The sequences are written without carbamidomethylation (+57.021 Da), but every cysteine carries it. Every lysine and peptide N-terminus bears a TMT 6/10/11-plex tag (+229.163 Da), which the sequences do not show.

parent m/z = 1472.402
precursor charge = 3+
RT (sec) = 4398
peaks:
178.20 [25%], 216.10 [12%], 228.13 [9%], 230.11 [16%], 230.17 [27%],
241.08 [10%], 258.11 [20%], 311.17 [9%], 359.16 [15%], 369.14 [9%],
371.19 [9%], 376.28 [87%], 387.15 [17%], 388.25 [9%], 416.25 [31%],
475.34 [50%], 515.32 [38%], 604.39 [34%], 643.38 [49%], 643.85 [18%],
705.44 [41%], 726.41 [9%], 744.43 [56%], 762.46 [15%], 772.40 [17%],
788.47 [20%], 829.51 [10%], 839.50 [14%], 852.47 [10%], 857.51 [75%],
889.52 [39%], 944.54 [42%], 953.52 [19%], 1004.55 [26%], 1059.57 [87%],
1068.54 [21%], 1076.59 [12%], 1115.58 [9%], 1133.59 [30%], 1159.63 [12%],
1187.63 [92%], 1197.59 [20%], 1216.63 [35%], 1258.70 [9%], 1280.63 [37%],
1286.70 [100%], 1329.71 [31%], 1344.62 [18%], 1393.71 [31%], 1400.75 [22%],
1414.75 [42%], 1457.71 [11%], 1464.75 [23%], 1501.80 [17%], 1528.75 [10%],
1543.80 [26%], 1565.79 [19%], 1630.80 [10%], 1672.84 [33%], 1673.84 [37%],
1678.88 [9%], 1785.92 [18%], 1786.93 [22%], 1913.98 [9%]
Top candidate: WVQTLSDQVQEELQSSQVTQELTALM(ox)EDTM(ox)TEVK - almost certain, 99%
PTMs: oxidation on M26 and oxidation on M30
Formula: C182[13C]8H310N44[15N]2O69S2
Calculated mass: 4414.1813 Da
Share of listed intensity explained: 87%
Bond coverage: 25 of 33
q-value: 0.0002
Species: Mus musculus
Measured neutral mass: 4414.184 Da
Peak annotations: 1286.70 = b9, 1187.63 = b8, 1059.57 = b7, 376.28 = y1, 857.51 = b5, 744.43 = b4, 475.34 = y2, 643.38 = b3, 1414.75 = b10, 944.54 = b6, 705.44 = y4, 889.52 = y6-CH4SO, 515.32 = b2, 1673.84 = b12 13C, 1280.63 = y9-CH4SO, 604.39 = y3, 1672.84 = b12, 1393.71 = y10-CH4SO, 416.25 = b1, 1133.59 = y8-CH4SO, 230.17 = cleaved tag, 1004.55 = y7-CH4SO, 1543.80 = b11, 1464.75 = y11-CH4SO, 1786.93 = b13 13C, 1068.54 = y7, 258.11 = internal QE, 1197.59 = y8, 788.47 = y5-CH4SO, 1565.79 = y12-CH4SO, 953.52 = y6, 1344.62 = y9, 1785.92 = b13, 387.15 = internal QEE, 230.11 = internal QT, 359.16 = internal TQE, 839.50 = b5-H2O, 1159.63 = a8, 216.10 = internal QS, 1457.71 = y10, 852.47 = y5, 829.51 = a5, 1528.75 = y11, 369.14 = internal QEE-H2O, 726.41 = b4-H2O, 1258.70 = a9, 388.25 = a1, 1913.98 = b14, 371.19 = internal ELQ, 1678.88 = y13-CH4SO, 228.13 = internal VQ

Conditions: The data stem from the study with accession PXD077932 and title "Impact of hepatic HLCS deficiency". Origin (species): Mus musculus. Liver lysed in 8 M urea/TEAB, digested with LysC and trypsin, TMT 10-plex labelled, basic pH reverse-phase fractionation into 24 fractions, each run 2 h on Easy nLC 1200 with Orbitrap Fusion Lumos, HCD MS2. Sample details: run type: fraction series; material: liver; genotype: Hlcs floxed; time: 24 h fasted; tmt mix: eGFP-injected control and iCre-injected Hlcs liver knockout; fraction: 1. Enzyme used for proteolysis: trypsin. Data were collected with HCD fragmentation on Orbitrap Fusion Lumos.